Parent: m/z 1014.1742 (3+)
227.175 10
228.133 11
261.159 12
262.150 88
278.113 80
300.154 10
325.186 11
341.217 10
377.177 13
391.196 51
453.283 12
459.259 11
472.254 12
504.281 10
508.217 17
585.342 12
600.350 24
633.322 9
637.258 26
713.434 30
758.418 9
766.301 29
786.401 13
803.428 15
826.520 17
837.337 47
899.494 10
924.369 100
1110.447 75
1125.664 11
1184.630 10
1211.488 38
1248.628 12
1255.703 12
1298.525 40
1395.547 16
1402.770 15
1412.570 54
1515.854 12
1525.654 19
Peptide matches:
1) YNLLEGIKPGGIFLLNSTWSAEEMDSR | near certain, 99%
PTMs: none
Chemical formula: C136H210N34O43S
Calculated mass: 3039.5012 Da
Mass error: -0.1 ppm
Matched intensity: 86%
Bond coverage: 19 of 26
Measured neutral mass: 3039.501 Da
Order not fixed by the main ion series: Y1-N2, G6-I7, K8-I12, S26-R27
Fragment ions:
924.369,y8
262.150,y2
278.113,b2
1110.447,y9
1412.570,y12
391.196,b3
837.337,y7
1298.525,y11
1211.488,y10
766.301,y6
637.258,y5
1525.654,y13
508.217,y4
1395.547,y12-NH3
1402.770,b13
803.428,b7
377.177,y3
786.401,b7-NH3
1255.703,b12
261.159,int IF
1515.854,b14
585.342,int PGGIFL
472.254,int PGGIF
325.186,int PGGI
228.133,int NL
504.281,b4
341.217,int NLL
300.154,int LEG
227.175,int LL
633.322,b5

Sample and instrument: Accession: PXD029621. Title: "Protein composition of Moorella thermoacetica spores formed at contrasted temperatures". Organism(s): Moorella thermoacetica ATCC 39073. Cleaved with trypsin. Precursors were fragmented using HCD; instrument: Exactive Plus.